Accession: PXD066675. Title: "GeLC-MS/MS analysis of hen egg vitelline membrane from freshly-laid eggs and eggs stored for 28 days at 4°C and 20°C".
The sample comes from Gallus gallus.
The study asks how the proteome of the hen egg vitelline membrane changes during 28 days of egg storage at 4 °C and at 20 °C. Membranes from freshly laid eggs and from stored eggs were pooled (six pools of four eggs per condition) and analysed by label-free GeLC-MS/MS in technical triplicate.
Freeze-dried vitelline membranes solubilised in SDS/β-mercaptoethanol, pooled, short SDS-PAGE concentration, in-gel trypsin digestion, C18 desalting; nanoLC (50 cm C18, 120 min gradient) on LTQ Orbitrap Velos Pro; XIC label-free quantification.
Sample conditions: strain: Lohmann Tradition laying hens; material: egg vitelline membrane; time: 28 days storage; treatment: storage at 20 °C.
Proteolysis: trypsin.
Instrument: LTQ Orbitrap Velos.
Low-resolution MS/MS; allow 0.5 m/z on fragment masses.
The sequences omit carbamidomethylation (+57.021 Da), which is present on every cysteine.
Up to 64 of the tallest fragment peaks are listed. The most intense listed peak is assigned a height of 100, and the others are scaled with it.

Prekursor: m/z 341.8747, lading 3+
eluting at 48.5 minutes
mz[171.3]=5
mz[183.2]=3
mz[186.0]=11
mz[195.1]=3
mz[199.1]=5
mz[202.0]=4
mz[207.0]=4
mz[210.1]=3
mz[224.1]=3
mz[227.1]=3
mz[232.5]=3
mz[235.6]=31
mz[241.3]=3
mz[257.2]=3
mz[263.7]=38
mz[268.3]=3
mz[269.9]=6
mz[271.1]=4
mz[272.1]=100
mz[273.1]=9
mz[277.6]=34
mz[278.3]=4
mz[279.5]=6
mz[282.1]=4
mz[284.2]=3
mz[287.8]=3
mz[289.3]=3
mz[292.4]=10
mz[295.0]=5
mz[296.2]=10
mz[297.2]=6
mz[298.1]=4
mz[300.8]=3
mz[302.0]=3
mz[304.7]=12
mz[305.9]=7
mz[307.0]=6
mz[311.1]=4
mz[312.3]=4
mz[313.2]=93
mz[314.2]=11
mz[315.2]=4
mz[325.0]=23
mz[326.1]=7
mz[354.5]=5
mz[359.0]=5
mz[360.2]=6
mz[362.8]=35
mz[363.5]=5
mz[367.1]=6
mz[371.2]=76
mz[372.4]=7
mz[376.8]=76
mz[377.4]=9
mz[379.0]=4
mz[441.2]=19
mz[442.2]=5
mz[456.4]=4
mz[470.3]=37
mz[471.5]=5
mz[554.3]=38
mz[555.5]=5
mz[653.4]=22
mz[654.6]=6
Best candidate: GHFVLVVPR 0.99
PTMs: none; Calculated monoisotopic mass: 1022.6025 Da; Precursor error: -0.3 ppm; Backbone bonds with an ion: 5 of 8; Source protein: Zona pellucida glycoprotein 1 (ZP1, A0A8V0Z7G6); Location: 696-704; Neutral mass: 1022.602 Da; Order not shown by the fragments: G1-H2, F3-V4, P8-R9
Ions assigned: 272.1 -> y2, 371.2 -> y3, 376.8 -> b7++, 554.3 -> b5, 470.3 -> y4, 277.6 -> b5++, 235.6 -> y4++, 653.4 -> b6, 441.2 -> b4, 186.0 -> y3++, 292.4 -> y5++, 372.4 -> y3 isotope, 471.5 -> y4 isotope, 442.2 -> b4 isotope, 555.5 -> b5 isotope, 195.1 -> b2